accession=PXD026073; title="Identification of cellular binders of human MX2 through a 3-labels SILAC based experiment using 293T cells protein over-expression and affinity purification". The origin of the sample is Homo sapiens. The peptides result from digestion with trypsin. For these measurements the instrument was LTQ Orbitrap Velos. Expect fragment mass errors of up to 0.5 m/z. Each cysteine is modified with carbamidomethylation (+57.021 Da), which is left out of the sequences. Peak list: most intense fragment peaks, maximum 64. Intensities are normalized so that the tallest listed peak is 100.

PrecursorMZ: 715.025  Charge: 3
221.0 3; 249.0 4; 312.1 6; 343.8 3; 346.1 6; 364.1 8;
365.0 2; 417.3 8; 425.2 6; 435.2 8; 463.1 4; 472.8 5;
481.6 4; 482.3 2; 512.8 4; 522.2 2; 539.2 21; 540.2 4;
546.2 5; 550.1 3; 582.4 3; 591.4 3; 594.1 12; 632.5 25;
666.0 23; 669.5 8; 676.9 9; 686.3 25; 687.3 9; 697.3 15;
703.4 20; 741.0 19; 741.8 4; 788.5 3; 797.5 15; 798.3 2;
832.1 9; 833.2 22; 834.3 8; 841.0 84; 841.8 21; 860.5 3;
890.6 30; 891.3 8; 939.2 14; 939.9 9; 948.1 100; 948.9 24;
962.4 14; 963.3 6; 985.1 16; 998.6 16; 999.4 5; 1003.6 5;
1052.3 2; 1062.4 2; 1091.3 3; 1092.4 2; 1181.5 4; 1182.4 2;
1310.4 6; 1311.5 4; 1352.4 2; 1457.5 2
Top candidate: FTDVSIKNFEEFFNLHR 99%
Molecular formula: C100H143N25O28; Calculated monoisotopic mass: 2142.0534 Da; Cleavages seen: 15 of 16; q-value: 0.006; Species: Homo sapiens; Cleavage: one end was not made by the enzyme
Assignments: 221.0 = a2, 249.0 = b2, 312.1 = y2, 343.8 = y5^2, 346.1 = b3-H2O, 364.1 = b3, 365.0 = b3 13C, 417.3 = y6^2, 425.2 = y3, 435.2 = a4, 463.1 = b4, 481.6 = y7^2, 539.2 = y4, 540.2 = y4 13C, 546.2 = y8^2, 550.1 = b5, 591.4 = b10^2, 594.1 = y14^3, 632.5 = y15^3, 666.0 = y16^3, 676.9 = y10^2, 686.3 = y5, 687.3 = y5 13C, 741.0 = y11^2, 797.5 = y12^2, 832.1 = y13-H2O^2, 833.2 = y6, 834.3 = y6 13C, 841.0 = y13^2, 890.6 = y14^2, 939.2 = y15-H2O^2, 948.1 = y15^2, 962.4 = y7, 963.3 = y7 13C, 985.1 = b16^2, 998.6 = y16^2, 1052.3 = b9, 1091.3 = y8, 1092.4 = y8 13C, 1181.5 = b10, 1182.4 = b10 13C, 1310.4 = b11, 1311.5 = b11 13C, 1352.4 = y10, 1457.5 = b12